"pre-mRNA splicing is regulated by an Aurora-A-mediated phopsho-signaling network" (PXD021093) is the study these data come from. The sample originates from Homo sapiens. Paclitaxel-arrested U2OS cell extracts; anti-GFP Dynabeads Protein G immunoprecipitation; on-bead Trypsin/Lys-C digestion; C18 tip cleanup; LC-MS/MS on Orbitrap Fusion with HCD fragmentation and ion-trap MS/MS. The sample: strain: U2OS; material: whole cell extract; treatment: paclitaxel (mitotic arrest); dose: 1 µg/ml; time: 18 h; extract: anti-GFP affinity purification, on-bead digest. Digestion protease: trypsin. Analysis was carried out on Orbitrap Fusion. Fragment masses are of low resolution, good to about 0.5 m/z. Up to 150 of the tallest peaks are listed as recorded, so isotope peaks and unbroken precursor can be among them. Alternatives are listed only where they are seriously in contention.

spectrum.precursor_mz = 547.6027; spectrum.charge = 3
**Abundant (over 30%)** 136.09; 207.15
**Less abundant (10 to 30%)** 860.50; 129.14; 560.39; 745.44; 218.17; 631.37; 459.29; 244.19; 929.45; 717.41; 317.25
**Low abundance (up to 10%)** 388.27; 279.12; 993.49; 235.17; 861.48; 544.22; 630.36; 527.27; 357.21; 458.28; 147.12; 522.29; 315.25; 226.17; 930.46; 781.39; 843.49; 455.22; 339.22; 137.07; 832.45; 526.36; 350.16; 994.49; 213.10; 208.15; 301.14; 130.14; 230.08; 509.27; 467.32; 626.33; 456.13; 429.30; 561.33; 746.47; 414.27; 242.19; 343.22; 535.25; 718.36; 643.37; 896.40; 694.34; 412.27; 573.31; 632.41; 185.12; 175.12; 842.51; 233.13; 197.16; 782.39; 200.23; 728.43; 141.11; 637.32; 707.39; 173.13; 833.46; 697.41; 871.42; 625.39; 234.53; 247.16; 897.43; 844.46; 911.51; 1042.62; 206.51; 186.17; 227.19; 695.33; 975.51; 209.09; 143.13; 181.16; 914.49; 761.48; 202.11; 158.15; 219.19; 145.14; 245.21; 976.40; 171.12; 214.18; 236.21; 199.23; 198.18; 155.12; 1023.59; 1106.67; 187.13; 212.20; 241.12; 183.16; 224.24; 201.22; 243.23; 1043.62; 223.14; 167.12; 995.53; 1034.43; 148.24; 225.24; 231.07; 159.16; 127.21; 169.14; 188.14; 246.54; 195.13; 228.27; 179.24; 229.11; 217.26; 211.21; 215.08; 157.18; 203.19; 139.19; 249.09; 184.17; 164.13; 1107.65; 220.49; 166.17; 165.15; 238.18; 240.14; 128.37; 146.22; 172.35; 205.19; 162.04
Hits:
1. YKDKLPDSGDSM[Oxidation]LR | 0.98
Molecular formula: C69H113N19O25S
Calculated mass: 1639.7876 Da
Error: -0.8 ppm
Backbone bonds with an ion: 9 of 13
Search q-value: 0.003
Protein: Centrosomal protein of 192 kDa (CEP192, Q8TEP8)
Position in protein: 701-714
Precursor neutral mass: 1639.786 Da
Marked peaks:
- 136.09: immonium Y
- 175.12: y1
- 218.17: y3++
- 522.29: y4
- 535.25: b4
- 560.39: b10++
- 630.36: b5-H2O
- 631.37: b5-NH3
- 632.41: b5-NH3 iso1
- 637.32: y5
- 694.34: y6
- 695.33: y6 iso1
- 717.41: a6
- 728.43: b6-NH3
- 745.44: b6
- 746.47: b6 iso1
- 781.39: y7
- 782.39: y7 iso1
- 860.50: b7
- 861.48: b7 iso1
- 896.40: y8
- 897.43: y8 iso1
- 929.45: b8-H2O
- 930.46: b8-H2O iso1
- 993.49: y9
- 994.49: y9 iso1